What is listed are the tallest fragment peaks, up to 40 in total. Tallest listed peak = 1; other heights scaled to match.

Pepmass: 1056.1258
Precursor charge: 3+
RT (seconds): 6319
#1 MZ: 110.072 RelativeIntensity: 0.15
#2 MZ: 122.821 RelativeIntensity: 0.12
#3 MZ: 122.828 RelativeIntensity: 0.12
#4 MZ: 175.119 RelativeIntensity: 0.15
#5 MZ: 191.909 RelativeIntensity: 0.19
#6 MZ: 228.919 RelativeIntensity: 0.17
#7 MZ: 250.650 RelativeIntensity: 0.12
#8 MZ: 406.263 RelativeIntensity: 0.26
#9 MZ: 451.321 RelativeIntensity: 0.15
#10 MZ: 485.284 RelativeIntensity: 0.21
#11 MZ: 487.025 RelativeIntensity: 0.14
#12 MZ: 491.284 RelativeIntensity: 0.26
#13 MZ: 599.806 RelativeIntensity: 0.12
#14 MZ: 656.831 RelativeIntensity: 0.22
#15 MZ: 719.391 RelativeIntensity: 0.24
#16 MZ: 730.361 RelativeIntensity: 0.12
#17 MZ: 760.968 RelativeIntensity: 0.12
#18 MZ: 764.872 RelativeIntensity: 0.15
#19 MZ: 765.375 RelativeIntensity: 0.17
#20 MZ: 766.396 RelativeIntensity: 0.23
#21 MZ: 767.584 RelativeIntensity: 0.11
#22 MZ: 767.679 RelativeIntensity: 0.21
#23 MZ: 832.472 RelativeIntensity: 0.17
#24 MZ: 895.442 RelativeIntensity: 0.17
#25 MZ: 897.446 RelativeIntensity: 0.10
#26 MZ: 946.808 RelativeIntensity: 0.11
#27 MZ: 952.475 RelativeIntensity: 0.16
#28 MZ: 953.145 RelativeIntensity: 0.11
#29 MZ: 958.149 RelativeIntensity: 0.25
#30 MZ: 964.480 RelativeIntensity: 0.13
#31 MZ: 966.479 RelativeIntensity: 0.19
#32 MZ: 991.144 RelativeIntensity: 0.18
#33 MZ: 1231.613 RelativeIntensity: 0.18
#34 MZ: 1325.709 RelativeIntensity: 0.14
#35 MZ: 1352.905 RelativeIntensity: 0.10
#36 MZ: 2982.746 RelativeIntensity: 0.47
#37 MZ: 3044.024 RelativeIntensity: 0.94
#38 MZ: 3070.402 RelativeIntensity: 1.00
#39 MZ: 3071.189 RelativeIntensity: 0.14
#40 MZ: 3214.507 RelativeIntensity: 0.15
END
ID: (+304.21)-TPSELHNDNFS(+79.97)LS(+79.97)T(+79.97)IAEGSHPNVR
ID confidence: 98%
Molecular formula: C119[13C]7H200N35[15N]2O52P3
Matched intensity: 30%
Bonds covered: 11 of 23
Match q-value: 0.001
Protein match: Chondroitin sulfate proteoglycan 5 (Cspg5, Q71M36)
Taxon: Mus musculus
Order not shown by the fragments: P2-E4, H6-D8, S11-I15, G18-H20, P21-V23
Peaks accounted for:
- 110.072: imm(H)
- 175.119: y1
- 406.263: b1
- 485.284: y4
- 599.806: b8^2+
- 656.831: b9^2+
- 719.391: b4
- 730.361: b10^2+
- 764.872: b11-98^2+
- 765.375: b11-98^2+ iso1
- 766.396: y7
- 832.472: b5
- 895.442: y8
- 966.479: y9

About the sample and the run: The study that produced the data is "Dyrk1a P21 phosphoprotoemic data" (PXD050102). The sample under study is from Mus musculus. Proteolysis: trypsin. Recorded with HCD fragmentation (instrument: Orbitrap Fusion).